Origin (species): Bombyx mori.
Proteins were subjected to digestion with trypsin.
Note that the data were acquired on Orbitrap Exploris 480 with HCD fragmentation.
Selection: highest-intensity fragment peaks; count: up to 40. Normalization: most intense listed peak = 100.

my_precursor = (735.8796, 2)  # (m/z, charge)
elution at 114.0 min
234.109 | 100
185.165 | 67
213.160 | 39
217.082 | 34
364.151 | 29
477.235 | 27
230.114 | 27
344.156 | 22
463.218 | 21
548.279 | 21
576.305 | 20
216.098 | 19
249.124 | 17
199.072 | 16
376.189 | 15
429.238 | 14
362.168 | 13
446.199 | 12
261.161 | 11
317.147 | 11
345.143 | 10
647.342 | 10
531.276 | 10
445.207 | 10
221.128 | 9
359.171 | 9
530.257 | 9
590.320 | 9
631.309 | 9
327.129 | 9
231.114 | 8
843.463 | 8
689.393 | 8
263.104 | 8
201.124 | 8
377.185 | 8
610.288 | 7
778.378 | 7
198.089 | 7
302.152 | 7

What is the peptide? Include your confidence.
IVTDFLATFTQSQ
Confidence in the match: 99%

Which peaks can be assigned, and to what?
234.11 y2, 362.17 y3, 463.22 y4, 610.29 y5, 213.16 b2, 429.24 b4, 576.31 b5, 689.39 b6, 216.10 y2-H2O, 217.08 y2-NH3, 344.16 y3-H2O, 345.14 y3-NH3, 445.21 y4-H2O, 843.46 b8-H2O, 185.17 a2, 201.12 int(VT), 221.13 int(TF-CO), 230.11 int(TQ), 231.11 int(TF-H2O), 249.12 int(TF), 261.16 int(FL), 263.10 int(DF), 317.15 int(TQS), 359.17 int(FTQ-H2O), 364.15 int(TDF), 376.19 int(DFL), 377.19 int(FTQ), 477.24 int(TDFL)

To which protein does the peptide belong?
ATP synthase subunit alpha (692926, Q2F5T3), residues 541 to 553.

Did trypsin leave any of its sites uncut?
No, none.